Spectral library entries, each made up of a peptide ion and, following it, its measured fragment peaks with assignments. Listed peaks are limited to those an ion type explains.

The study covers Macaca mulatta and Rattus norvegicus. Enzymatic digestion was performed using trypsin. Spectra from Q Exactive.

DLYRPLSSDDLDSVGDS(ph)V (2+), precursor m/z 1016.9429
187.11 999 y2-H3PO4
201.12 209 a2
229.12 204 b2
302.13 521 y3-H3PO4
359.15 726 y4-H3PO4
457.13 289 y4
458.22 151 y5-H3PO4
548.28 521 b4
556.20 149 y5
758.41 269 b6
1047.51 246 b9
1162.52 573 b10
1257.61 96 b11-H2O
1275.62 290 b11
1372.63 91 b12-H2O
1390.64 849 b12
1459.67 333 b13-H2O
1477.67 446 b13
1548.73 564 a14
1558.72 226 b14-H2O
1576.74 475 b14
1633.76 187 b15
Probability correct: 99%

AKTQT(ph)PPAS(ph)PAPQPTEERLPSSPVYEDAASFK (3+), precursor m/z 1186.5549
266.15 81 internal PPA
283.17 65 b3-H2O
294.18 108 y2
381.21 169 y3
429.24 67 b4
452.25 77 y4
512.28 999 b5-H3PO4
523.28 272 y5
601.24 76 internal PPAS(ph)PA
609.33 61 b6-H3PO4
610.26 68 b5
638.31 80 y6
767.35 55 y7
777.43 66 b8-H3PO4
898.44 50 y16^2+
930.41 94 y8
944.41 147 b9-H3PO4
1062.02 100 y19^2+
1062.51 153 y19^2+ isotope
1112.51 95 b11-H3PO4
1126.54 218 y10
1153.88 121 precursor-H3PO4^3+
1154.22 334 precursor-H3PO4^3+ isotope
1165.56 55 y21-H2O^2+
1174.57 207 y21^2+
1250.09 63 y23-NH3^2+
1258.62 250 y23^2+
1293.13 48 y24-H3PO4^2+
1293.62 92 y24-H3PO4^2+ isotope
1377.17 51 y26-H3PO4^2+
1397.65 112 y13
1425.69 411 y27-H3PO4^2+
1434.69 45 b14-H3PO4
1466.17 75 y27-NH3^2+
1474.68 193 y27^2+
Probability correct: 85%

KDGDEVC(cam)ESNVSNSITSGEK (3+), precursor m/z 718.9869
226.12 271 b2-H2O
227.10 111 b2-NH3
244.13 121 b2
420.21 249 y4
521.26 394 y5
634.33 298 y6
644.29 611 b6
721.37 299 y7
804.31 133 b7
835.41 433 y8
905.41 119 y9-NH3
922.45 999 y9
933.37 250 b8
1020.39 108 b9
1021.51 151 y10
1116.42 105 b10-H2O
1117.42 117 b10-NH3
1134.45 436 b10
1233.50 98 b11
Probability correct: 99%

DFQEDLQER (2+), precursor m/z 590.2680
84.04 185 imm E-H2O
86.10 151 imm L/I
88.04 72 a1
101.07 277 imm Q
102.05 31 imm E
120.08 225 imm F
158.09 13 y1-NH3
175.12 195 y1
230.11 16 internal QE-CO
235.11 999 a2
240.10 39 internal QE-H2O
245.09 30 b2-H2O
258.11 70 internal QE
263.10 153 b2
276.13 31 internal FQ
287.13 14 y2-NH3
304.16 141 y2
391.16 55 b3
414.21 29 y3-H2O
415.19 57 y3-NH3
432.22 195 y3
450.21 207 y7-H2O^2+
486.22 10 internal QEDL
545.30 330 y4
643.30 15 y5-NH3
660.33 396 y5
771.36 81 y6-H2O
772.35 36 y6-NH3
789.37 560 y6
899.41 58 y7-H2O
900.40 269 y7-NH3
917.43 340 y7
Probability correct: 99%

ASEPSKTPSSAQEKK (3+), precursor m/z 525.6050
129.10 999 y1-H2O
130.09 167 y1-NH3
131.08 223 a2
141.07 297 b2-H2O
147.11 458 y1
159.08 290 b2
258.14 80 y4-NH3^2+
270.11 288 b3-H2O
275.21 81 y2
313.18 204 internal PSK
414.23 184 internal PSKT
429.90 52 y12^3+
603.34 76 y5
635.34 78 y12-H2O^2+
644.35 392 y12^2+
690.38 52 y6
699.86 62 y13-H2O^2+
701.35 69 b7
777.40 146 y7
874.47 725 y8
975.51 149 y9
Probability correct: 99%

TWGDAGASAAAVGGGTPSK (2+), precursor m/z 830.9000
129.07 241 internal AG
129.10 143 y1-H2O
130.09 38 y1-NH3
147.11 93 y1
159.08 33 internal AS
159.09 165 imm W
185.09 36 internal PS
216.10 31 internal GAS
234.14 31 y2
260.14 999 a2
270.12 42 b2-H2O
288.13 496 b2
313.19 90 y3-H2O
331.20 553 y3
345.15 88 b3
359.13 144 internal WGD
432.24 40 y4
442.17 46 b4-H2O
460.18 108 b4
489.27 46 y5
503.22 33 a5
513.21 154 b5-H2O
531.22 90 b5
546.29 183 y6
570.23 85 b6-H2O
585.29 102 y7-H2O
603.31 685 y7
641.26 136 b7-H2O
702.38 364 y8
728.30 32 b8-H2O
771.36 37 y18-H2O^2+
773.42 346 y9
844.45 364 y10
915.49 324 y11
984.51 79 y12-H2O
1002.52 678 y12
1073.56 167 y13
1112.57 81 y14-H2O
1130.58 642 y14
1201.61 320 y15
1316.64 94 y16
1355.65 100 y17-H2O
1373.67 650 y17
Probability correct: 99%